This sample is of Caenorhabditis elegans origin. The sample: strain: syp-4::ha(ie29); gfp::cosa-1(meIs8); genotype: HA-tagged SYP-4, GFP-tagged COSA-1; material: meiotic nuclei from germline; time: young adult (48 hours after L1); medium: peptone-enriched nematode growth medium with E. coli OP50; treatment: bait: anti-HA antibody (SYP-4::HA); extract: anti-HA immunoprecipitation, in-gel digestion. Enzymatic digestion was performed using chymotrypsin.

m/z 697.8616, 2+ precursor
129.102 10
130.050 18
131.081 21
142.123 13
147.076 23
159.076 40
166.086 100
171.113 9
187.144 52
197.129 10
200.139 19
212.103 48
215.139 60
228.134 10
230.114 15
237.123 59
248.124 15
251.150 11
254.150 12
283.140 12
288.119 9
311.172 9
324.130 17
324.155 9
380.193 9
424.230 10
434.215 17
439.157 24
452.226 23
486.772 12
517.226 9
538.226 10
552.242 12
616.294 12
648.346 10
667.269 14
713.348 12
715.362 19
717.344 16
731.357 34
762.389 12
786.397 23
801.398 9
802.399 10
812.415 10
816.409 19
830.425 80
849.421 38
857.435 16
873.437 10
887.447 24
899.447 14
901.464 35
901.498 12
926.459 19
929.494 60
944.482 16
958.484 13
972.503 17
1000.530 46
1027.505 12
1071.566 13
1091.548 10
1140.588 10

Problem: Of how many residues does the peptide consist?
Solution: 14 residues long.

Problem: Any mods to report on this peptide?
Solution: Nope.

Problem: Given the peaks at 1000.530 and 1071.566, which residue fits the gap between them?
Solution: The difference is 71.036, which corresponds to alanine (A), residue mass 71.037.

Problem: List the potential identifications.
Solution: ITGESKDVVAASAF (0.99)

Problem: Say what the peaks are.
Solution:
ion	m/z
y1	166.086
y2	237.123
y3	324.155
b2	215.139
b7	731.357
b8	830.425
b9	929.494
b10	1000.530
b11	1071.566
b2-H2O	197.129
b3-H2O	254.150
b7-H2O	713.348
b8-H2O	812.415
b12-H2O	1140.588
a2	187.144
a9	901.498
internal-TG-CO	131.081
internal-TG	159.076
internal-VA	171.113
internal-AAS-H2O	212.103
internal-AAS	230.114
internal-TGE	288.119

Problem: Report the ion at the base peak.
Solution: The annotation at m/z 166.086 is y1, which stands for the last residue (F), charge 1+.

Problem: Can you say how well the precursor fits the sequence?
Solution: The theoretical m/z is 697.8617, which gives an error of -0.2 ppm.

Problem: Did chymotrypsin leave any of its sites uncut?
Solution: It has none.